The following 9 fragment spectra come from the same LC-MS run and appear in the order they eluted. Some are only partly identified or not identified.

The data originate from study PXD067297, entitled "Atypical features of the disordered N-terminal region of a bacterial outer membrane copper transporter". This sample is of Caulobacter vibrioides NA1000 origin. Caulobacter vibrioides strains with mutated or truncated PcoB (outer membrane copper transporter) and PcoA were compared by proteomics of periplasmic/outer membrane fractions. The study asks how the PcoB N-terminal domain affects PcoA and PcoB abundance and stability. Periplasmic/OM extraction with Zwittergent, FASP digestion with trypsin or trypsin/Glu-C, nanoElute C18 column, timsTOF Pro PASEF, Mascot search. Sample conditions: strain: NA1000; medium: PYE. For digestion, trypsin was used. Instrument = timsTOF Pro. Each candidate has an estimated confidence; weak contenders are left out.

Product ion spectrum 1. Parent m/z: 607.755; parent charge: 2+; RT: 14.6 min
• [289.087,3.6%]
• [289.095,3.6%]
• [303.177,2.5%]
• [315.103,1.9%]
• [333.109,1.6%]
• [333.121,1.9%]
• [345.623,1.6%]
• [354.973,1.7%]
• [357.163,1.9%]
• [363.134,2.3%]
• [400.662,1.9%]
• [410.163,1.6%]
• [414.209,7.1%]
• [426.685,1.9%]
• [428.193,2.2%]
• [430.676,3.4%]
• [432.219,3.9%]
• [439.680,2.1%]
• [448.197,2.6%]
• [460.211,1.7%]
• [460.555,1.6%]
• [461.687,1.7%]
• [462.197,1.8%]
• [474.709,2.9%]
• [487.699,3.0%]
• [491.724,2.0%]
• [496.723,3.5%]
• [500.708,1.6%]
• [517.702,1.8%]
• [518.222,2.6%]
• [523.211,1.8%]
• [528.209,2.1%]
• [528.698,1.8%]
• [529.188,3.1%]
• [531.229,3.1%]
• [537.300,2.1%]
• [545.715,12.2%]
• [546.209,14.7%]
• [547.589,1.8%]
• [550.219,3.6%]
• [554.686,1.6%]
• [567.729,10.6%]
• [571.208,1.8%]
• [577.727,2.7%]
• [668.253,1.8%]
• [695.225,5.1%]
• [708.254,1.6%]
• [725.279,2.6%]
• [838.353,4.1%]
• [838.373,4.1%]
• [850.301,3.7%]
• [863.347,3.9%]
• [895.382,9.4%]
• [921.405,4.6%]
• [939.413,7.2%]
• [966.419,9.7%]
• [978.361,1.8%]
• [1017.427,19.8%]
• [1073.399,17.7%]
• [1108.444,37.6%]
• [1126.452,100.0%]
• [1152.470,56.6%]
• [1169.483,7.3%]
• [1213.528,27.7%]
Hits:
1. C[Carbamidomethyl]ATITPDEQR plus an aluminium ion in place of three protons (+23.958 Da), site not determined 0.40
Annotated peaks: y8-NH3 966.419, y3-H2O 414.209, y3 432.219, y2 303.177, b4-H2O 428.193, b3 333.121, y4 571.208, y5 668.253

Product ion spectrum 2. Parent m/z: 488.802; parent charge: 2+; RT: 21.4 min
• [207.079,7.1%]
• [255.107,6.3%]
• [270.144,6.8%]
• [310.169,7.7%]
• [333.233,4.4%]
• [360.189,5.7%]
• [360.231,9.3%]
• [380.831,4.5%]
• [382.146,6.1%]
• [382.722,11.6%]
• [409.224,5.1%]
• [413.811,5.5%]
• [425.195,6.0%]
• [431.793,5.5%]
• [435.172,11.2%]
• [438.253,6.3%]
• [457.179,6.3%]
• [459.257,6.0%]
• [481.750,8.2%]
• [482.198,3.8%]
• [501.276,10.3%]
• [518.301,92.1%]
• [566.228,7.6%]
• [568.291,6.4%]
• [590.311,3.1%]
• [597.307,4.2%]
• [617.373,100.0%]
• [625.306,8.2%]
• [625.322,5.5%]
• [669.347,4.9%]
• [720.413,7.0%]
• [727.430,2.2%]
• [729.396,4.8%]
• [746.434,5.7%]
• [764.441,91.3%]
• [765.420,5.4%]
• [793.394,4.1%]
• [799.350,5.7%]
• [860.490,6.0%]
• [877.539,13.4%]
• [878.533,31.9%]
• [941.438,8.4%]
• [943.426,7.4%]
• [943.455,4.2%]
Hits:
1. VLFVGTK[Carbamidomethyl]R 0.70
Annotated peaks: b6 617.373, y4 518.301, y6 764.441, y7 877.539, y6++ 382.722, y4-NH3 501.276, b3 360.231, y7-NH3 860.490, y6-H2O 746.434

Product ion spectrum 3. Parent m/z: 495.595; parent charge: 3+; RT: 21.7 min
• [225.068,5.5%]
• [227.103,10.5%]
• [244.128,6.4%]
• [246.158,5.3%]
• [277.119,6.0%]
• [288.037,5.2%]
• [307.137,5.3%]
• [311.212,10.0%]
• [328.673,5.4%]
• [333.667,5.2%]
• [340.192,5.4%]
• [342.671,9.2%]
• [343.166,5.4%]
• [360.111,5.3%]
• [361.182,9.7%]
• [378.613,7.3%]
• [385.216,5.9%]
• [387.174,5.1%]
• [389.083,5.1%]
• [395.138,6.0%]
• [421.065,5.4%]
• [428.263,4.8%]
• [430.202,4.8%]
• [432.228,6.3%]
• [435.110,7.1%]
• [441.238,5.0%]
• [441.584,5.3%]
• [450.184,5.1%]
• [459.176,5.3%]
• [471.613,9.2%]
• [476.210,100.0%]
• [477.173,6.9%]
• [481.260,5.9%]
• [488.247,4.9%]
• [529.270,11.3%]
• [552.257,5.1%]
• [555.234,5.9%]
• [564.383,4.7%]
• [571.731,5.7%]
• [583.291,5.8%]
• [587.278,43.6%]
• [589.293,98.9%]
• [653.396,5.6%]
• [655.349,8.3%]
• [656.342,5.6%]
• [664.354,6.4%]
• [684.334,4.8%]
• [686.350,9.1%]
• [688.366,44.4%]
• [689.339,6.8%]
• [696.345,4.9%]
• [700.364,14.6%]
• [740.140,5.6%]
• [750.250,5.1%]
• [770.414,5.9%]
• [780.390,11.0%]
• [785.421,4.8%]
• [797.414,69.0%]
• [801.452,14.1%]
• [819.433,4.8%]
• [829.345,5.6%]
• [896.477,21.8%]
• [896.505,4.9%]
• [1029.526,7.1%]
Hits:
1. TGGKNEPLVLN[Deamidated]GER 0.40
Annotated peaks: y4 476.210, y5 589.293, b8 797.414, y6 688.366, b6 587.278, b9 896.477, y7 801.452, b8-NH3 780.390, int. EP 227.103, y3 361.182, b7++ 342.671, y12-NH3++ 655.349, y3-H2O 343.166, y4-NH3 459.176, b7-H2O++ 333.667, y8-NH3++ 441.238, b7 684.334

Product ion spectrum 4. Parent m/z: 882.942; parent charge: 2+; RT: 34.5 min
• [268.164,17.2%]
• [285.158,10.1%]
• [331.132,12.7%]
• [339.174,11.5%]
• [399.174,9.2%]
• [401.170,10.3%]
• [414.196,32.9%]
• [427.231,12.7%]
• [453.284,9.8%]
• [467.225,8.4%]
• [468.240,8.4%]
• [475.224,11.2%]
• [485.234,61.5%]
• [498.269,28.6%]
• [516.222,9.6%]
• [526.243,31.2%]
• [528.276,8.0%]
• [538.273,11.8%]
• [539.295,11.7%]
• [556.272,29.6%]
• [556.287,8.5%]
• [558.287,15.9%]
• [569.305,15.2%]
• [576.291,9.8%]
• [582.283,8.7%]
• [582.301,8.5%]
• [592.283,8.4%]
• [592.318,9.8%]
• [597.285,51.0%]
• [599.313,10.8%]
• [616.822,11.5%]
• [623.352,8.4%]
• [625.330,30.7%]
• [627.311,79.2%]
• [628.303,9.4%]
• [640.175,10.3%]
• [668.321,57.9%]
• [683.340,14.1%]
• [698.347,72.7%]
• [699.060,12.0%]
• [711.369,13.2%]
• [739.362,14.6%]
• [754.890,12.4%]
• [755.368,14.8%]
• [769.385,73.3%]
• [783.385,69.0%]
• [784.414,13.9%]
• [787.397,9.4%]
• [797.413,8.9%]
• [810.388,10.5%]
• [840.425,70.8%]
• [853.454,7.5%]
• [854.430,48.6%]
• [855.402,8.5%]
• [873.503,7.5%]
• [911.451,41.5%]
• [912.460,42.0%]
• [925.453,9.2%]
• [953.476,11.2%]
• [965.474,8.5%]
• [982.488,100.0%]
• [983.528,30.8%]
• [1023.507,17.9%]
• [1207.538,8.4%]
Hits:
1. AAAAEAAAAAAAAPAVEEAPA 0.99
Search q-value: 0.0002
Order not shown by the fragments: P14-V16, E17-A21
Annotated peaks: b13 982.488, b8 627.311, b10 769.385, b9 698.347, b11 840.425, y8 783.385, b6 485.234, y7-H2O 668.321, y6-H2O 597.285, y9 854.430, b12 13C 912.460, b12 911.451, b5 414.196, b7 556.272, int. PAV 268.164, a8 599.313, b4 285.158, y5 516.222, y10 925.453, b6-H2O 467.225, a7 528.276

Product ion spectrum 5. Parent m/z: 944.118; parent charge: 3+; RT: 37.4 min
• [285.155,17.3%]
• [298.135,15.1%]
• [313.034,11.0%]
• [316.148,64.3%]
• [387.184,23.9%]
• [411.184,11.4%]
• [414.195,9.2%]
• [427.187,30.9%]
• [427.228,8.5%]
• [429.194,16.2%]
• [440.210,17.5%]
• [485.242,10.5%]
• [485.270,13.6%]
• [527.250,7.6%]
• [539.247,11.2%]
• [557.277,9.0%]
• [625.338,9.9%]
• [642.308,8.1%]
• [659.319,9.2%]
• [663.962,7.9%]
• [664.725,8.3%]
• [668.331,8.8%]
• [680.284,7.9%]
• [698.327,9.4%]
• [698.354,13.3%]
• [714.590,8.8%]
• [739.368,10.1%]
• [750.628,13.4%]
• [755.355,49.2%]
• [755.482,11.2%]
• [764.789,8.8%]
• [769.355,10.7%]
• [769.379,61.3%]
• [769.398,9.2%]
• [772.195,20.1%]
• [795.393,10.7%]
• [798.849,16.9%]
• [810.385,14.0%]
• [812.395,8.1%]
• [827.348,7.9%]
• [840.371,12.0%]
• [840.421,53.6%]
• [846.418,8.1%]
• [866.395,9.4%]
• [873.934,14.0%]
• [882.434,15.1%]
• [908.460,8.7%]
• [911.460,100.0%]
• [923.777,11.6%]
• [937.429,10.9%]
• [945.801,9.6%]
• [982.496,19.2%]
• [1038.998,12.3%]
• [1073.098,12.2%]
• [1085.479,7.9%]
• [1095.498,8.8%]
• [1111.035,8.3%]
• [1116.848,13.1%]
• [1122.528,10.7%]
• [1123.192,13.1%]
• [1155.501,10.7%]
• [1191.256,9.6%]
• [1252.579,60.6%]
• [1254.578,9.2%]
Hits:
1. AAAAEAAAAAAAAPAVEEAPAEEAPAAEAPAE 0.90
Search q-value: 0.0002
Order not shown by the fragments: P14-A19, A21-A24, P25-E28, P30-E32
Annotated peaks: b12 911.460, y3 316.148, b10 769.379, y13 1252.579, b11 840.421, y8 755.355, y4 387.184, b13 982.496, int. PAAEA 440.210, b4 285.155, int. AVEE 429.194, y3-H2O 298.135, b9 698.354, y10-H2O 937.429, y12 1155.501, b6 485.242, b5 414.195

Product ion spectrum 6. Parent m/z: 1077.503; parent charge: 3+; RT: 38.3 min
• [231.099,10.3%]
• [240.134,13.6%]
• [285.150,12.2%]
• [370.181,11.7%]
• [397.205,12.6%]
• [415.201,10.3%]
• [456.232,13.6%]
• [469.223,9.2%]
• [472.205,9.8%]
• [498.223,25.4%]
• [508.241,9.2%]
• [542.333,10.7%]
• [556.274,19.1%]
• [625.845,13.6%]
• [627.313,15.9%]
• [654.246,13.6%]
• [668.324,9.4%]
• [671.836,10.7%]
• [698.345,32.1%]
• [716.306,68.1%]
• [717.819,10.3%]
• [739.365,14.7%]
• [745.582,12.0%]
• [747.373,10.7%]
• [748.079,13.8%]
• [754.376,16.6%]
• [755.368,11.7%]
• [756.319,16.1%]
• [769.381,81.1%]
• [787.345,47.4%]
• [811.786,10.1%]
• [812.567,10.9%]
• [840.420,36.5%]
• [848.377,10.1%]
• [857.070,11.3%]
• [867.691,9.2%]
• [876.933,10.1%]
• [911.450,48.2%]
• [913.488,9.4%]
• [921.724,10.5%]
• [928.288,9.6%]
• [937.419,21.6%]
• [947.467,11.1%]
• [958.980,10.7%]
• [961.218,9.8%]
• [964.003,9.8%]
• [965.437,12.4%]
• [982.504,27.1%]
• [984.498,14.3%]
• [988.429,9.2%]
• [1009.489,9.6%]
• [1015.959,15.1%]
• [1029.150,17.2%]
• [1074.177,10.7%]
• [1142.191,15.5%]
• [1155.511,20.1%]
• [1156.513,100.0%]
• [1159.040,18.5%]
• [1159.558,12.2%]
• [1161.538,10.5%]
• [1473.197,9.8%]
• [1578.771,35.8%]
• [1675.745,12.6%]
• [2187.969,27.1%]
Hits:
1. AAAAEAAAAAAAAPAVEEAPAEEAPAAEAPAEEAAE 0.90
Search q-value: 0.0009
Order not shown by the fragments: E5-A7, P14-A19, P20-A24, P25-E28, P30-E36
Annotated peaks: b10 769.381, y7 716.306, b12 911.450, y8 787.345, b11 840.420, b19 1578.771, b9 698.345, b13 982.504, y12 1155.511, b7 556.274, b8 627.313, int. AAP 240.134, int. PAVE 397.205, b4 285.150

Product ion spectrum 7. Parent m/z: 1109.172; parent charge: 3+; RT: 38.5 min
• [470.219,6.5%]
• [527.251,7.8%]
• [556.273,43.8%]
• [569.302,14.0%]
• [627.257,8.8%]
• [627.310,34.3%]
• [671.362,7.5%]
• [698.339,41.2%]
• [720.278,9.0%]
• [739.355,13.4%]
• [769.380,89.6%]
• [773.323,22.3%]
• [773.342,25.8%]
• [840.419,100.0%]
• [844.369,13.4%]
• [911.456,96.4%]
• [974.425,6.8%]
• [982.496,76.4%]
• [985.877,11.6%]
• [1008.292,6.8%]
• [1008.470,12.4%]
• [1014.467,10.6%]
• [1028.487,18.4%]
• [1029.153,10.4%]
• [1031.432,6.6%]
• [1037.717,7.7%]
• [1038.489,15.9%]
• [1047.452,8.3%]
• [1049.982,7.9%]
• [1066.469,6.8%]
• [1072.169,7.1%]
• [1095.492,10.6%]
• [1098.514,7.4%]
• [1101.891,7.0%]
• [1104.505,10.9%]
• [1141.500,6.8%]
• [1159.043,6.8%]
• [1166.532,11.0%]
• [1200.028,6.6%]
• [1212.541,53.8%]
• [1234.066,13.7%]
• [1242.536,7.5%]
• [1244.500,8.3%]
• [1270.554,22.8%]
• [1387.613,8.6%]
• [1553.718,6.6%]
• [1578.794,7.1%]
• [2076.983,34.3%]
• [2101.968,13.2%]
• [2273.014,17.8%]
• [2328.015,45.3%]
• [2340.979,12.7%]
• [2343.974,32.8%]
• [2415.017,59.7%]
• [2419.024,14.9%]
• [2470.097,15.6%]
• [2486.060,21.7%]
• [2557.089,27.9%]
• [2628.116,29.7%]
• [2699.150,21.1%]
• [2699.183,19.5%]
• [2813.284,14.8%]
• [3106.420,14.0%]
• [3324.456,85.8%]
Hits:
1. AAAAEAAAAAAAAPAVEEAPAEEAPAAEAPAEEASEG with a sodium ion in place of a proton (+21.982 Da) (unlocalised) 0.40
Annotated peaks: b11 840.419, b12 911.456, b10 769.380, b13 982.496, y25 2415.017, b7 556.273, b9 698.339, b8 627.310, y24 2343.974, y28 2628.116, y27 2557.089, y26 2486.060, y29 2699.183, b19 1578.794

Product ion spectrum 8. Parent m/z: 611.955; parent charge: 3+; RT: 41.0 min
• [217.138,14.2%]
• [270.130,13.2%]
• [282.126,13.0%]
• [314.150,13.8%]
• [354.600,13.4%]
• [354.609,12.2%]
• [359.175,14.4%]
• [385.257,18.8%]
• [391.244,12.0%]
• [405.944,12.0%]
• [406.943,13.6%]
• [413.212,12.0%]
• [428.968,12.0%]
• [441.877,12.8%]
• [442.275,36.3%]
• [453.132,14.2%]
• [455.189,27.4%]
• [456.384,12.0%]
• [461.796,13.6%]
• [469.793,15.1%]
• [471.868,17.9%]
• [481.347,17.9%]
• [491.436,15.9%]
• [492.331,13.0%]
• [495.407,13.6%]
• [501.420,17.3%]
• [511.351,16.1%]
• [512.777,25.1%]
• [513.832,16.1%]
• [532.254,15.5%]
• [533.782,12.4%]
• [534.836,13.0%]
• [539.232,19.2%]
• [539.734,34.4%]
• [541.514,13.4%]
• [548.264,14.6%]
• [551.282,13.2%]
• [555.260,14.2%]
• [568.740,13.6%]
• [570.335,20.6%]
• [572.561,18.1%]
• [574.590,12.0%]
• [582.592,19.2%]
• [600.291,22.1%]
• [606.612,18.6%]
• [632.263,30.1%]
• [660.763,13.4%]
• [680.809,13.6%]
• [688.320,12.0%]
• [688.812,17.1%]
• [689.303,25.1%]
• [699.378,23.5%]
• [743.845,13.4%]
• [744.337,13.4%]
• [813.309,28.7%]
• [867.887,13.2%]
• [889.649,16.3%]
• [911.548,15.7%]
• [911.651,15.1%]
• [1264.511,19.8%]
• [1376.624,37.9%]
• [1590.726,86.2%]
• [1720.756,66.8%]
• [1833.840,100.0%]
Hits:
1. IMNVIGEPIDEQGPIR with an iron(III) ion in place of three protons (+52.911 Da) (unlocalised) 0.90
Annotated peaks: precursor 1833.840, y15 1720.756, y4 442.275, y11++ 632.263, y9++ 512.777, y6 699.378, y5 570.335, b11 1264.511, y3 385.257, y12++ 688.812, b3 359.175, a2 217.138

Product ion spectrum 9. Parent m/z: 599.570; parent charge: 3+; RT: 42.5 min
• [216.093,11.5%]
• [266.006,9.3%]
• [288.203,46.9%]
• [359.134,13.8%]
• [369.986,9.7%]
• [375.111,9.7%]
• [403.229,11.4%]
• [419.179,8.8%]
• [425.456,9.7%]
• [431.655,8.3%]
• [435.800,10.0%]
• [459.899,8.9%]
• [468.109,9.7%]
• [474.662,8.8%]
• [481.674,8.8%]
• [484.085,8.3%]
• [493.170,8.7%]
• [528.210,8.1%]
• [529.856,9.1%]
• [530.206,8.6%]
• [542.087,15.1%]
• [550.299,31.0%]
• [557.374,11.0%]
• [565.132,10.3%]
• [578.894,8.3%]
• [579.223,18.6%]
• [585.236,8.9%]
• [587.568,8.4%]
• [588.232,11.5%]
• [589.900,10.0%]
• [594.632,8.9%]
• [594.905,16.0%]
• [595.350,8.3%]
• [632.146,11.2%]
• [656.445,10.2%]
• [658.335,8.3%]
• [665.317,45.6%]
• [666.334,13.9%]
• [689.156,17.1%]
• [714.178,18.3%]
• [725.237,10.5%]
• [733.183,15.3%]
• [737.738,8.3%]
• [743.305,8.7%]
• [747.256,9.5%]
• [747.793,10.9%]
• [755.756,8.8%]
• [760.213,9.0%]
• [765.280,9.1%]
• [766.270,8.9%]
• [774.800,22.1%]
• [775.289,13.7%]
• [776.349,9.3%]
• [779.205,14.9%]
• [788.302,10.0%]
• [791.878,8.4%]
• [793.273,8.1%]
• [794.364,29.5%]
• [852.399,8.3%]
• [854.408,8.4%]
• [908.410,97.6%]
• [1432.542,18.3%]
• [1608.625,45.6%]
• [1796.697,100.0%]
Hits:
1. STNGDTFLGGEDFDLR and an iron(III) ion in place of three protons (+52.911 Da), position not fixed by the fragments 0.90
Annotated peaks: precursor 1796.697, y8 908.410, y2 288.203, y5 665.317, y14 1608.625, y4 550.299, y6 794.364, y3 403.229, y13++ 747.793, y6-H2O 776.349